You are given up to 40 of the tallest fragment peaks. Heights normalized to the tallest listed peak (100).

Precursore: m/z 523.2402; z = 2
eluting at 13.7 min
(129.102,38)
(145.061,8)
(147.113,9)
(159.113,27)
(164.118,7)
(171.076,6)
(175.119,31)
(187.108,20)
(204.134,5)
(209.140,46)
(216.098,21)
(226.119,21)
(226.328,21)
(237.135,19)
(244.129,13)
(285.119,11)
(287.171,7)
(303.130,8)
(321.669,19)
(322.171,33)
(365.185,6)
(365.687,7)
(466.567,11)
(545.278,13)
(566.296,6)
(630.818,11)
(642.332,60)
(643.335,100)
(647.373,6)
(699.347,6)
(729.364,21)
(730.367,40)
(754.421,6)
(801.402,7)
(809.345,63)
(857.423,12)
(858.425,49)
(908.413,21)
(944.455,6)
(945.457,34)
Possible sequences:
1. HVSSEEAMR - 0.90
Mods: none
Elemental formula: C41H68N14O16S
Calculated monoisotopic mass: 1044.4658 Da
Precursor mass error: +0.0 ppm
Explained intensity: 21%
Backbone bonds with an ion: 3 of 8
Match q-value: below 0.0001
Interpreted peaks:
(129.102,38) = ?
(145.061,8) = ?
(147.113,9) = ?
(159.113,27) = ?
(164.118,7) = ?
(171.076,6) = ?
(175.119,31) = y1
(187.108,20) = ?
(204.134,5) = ?
(209.140,46) = a2
(216.098,21) = ?
(226.119,21) = ?
(226.328,21) = ?
(237.135,19) = b2
(244.129,13) = ?
(285.119,11) = ?
(287.171,7) = ?
(303.130,8) = ?
(321.669,19) = ?
(322.171,33) = ?
(365.185,6) = ?
(365.687,7) = ?
(466.567,11) = ?
(545.278,13) = ?
(566.296,6) = ?
(630.818,11) = ?
(642.332,60) = ?
(643.335,100) = ?
(647.373,6) = ?
(699.347,6) = ?
(729.364,21) = ?
(730.367,40) = ?
(754.421,6) = ?
(801.402,7) = ?
(809.345,63) = y7
(857.423,12) = ?
(858.425,49) = ?
(908.413,21) = y8
(944.455,6) = ?
(945.457,34) = ?
Likely also present: VSGASPGGQQR/2 at m/z 522.26, with 187.108 = b2, 244.129 = b3, 545.278 = y5, 642.332 = y6, 729.364 = y7, 857.423 = y9, 944.455 = y10

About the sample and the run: Sample organism: Rattus norvegicus. Experimental condition: strain: Brown Norway; material: visual cortex; treatment: orchiectomy. For digestion, trypsin was used. Measured on Orbitrap Exploris 480.